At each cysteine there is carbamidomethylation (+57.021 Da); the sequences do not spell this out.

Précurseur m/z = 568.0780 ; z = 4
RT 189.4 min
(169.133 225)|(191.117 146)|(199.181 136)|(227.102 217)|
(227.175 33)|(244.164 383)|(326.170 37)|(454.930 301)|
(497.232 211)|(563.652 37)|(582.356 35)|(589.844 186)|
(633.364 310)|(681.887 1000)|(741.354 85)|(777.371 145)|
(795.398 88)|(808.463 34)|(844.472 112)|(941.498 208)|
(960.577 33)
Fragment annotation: y8 (960.577), y10++ +FA (589.844), y11++ +S (633.364), y12++ +P (681.887), y12+++ (454.930), y15++ +PEV (844.472), b2 +LL (227.175), b6 (582.356), b8 +PE (808.463), a2 (199.181), PE internal (227.102), PEV internal (326.170)
Plausible peptides:
1) LLGVQAPEVPSFASLKDKLTR: probable
Elemental formula: C103H173N27O30
Monoisotopic mass: 2268.2842 Da
Explained intensity: 61%
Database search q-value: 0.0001
Organism: Pseudomonas putida
Measured neutral mass: 2268.283 Da

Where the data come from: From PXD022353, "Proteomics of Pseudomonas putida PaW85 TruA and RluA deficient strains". Derived from Pseudomonas putida KT2440. Recorded for this sample: strain: PaW85 (KT2440 isogenic); material: whole cells; genotype: truA deletion; medium: M9 glucose + casamino acids; time: mid-log phase. Enzyme: trypsin. The mass spectrometer was LTQ Orbitrap XL.